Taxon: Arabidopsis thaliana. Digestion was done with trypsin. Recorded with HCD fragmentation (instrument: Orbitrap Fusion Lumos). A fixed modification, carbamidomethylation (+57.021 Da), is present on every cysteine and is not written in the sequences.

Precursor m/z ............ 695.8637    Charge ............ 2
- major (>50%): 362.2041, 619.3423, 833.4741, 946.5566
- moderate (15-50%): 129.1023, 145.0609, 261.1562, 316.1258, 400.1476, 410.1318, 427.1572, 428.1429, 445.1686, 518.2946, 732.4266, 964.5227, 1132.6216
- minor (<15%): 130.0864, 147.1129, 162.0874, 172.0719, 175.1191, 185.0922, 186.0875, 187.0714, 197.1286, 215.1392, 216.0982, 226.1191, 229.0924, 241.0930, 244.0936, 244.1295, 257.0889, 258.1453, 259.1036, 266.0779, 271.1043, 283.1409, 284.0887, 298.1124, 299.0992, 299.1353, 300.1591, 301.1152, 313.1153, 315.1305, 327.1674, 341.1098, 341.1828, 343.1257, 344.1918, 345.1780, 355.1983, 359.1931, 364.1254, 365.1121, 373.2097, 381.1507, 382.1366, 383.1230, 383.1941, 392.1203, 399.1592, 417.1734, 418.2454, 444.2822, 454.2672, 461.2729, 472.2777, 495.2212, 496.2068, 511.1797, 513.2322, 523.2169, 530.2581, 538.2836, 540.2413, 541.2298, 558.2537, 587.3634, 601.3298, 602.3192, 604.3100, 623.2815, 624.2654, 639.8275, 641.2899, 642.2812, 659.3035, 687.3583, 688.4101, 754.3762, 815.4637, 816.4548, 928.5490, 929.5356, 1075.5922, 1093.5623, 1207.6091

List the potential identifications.
SGNGEITITGVTNK
Certainty: firm

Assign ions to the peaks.
mz,ion
147.1129,y1+
261.1562,y2+
362.2041,y3+
461.2729,y4+
518.2946,y5+
619.3423,y6+
732.4266,y7+
833.4741,y8+
946.5566,y9+
1075.5922,y10+
1132.6216,y11+
145.0609,b2+
259.1036,b3+
316.1258,b4+
445.1686,b5+
558.2537,b6+
659.3035,b7+
129.1023,y1-H2O+
130.0864,y1-NH3+
244.1295,y2-NH3+
344.1918,y3-H2O+
345.1780,y3-NH3+
601.3298,y6-H2O+
602.3192,y6-NH3+
815.4637,y8-H2O+
816.4548,y8-NH3+
928.5490,y9-H2O+
929.5356,y9-NH3+
241.0930,b3-H2O+
298.1124,b4-H2O+
299.0992,b4-NH3+
427.1572,b5-H2O+
428.1429,b5-NH3+
540.2413,b6-H2O+
541.2298,b6-NH3+
641.2899,b7-H2O+
754.3762,b8-H2O+
417.1734,a5+
530.2581,a6+
172.0719,internal GN
187.0714,internal GE
197.1286,internal IT-H2O
215.1392,internal IT
216.0982,internal TN
229.0924,internal GNG
258.1453,internal TGV
301.1152,internal NGE
359.1931,internal TGVT
373.2097,internal TITG

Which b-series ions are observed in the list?
b2, b3, b4, b5, b6 and b7.